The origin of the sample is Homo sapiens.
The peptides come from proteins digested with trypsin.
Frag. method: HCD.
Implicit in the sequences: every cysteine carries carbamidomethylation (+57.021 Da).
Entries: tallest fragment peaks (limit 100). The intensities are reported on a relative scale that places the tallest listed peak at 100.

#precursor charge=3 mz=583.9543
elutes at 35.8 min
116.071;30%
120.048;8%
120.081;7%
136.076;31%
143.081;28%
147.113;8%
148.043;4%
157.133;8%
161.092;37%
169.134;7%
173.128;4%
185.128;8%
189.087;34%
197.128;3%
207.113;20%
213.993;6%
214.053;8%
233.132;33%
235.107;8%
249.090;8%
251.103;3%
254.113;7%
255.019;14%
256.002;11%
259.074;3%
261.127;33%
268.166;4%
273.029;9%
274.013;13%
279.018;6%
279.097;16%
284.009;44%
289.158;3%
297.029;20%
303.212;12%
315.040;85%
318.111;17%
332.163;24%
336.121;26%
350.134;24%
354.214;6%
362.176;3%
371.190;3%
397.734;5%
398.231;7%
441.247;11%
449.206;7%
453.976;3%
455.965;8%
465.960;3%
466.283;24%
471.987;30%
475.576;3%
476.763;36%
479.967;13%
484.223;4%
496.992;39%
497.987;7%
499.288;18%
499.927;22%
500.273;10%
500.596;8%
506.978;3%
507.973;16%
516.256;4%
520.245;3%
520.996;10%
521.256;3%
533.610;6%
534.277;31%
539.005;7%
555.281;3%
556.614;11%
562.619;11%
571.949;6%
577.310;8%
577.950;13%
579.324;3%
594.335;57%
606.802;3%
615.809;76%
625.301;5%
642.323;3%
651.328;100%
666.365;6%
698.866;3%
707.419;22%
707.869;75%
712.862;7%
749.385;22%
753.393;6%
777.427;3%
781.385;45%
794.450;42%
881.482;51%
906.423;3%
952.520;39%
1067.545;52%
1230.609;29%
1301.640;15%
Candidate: STM[+15.9949]LAYDASSIQYRK
Confidence in the match: 99%
Also possible: none
Modifications: oxidation on M3 | Formula: C75H120N20O26S | Theoretical neutral mass: 1748.8403 Da | Mass error: +0.4 ppm | Share of listed intensity explained: 65% | Bonds covered: 12 of 14 | Protein match: Gamma-aminobutyric acid receptor subunit beta-2 (GABRB2, P47870) | Residues: 429-443 | Residues the ladder does not order: S1-T2, Q12-Y13
Explained peaks: 136.076 [Imm-Y] | 147.113 [y1] | 157.133 [int(LA-CO)] | 161.092 [a2] | 185.128 [int(LA)] | 189.087 [b2] | 207.113 [int(AY-CO)] | 233.132 [int(M[+15.9949]L-CO)] | 235.107 [int(AY)] | 249.090 [int(TM[+15.9949])] | 251.103 [int(YD-CO)] | 261.127 [int(M[+15.9949]L)] | 279.097 [int(YD)] | 289.158 [y4-NH3^2] | 303.212 [y2] | 318.111 [b3-H2O] | 332.163 [int(M[+15.9949]LA)] | 336.121 [b3] | 350.134 [int(AYD)] | 354.214 [y5^2] | 362.176 [int(TM[+15.9949]L)] | 397.734 [y6^2] | 441.247 [y7^2] | 449.206 [b4] | 476.763 [y8^2] | 520.245 [b5] | 521.256 [y13^3] | 534.277 [y9^2] | 562.619 [precursor-CH4SO^3] | 577.310 [y4-NH3] | 577.950 [precursor-H2O^3] | 594.335 [y4] | 606.802 [y10-H2O^2] | 615.809 [y10^2] | 642.323 [y11-H2O^2] | 651.328 [y11^2] | 698.866 [y12-H2O^2] | 707.419 [y5] | 707.869 [y12^2] | 749.385 [y13-CH4SO^2] | 777.427 [y6-NH3] | 781.385 [y13^2] | 794.450 [y6] | 881.482 [y7] | 952.520 [y8] | 1067.545 [y9] | 1230.609 [y10] | 1301.640 [y11]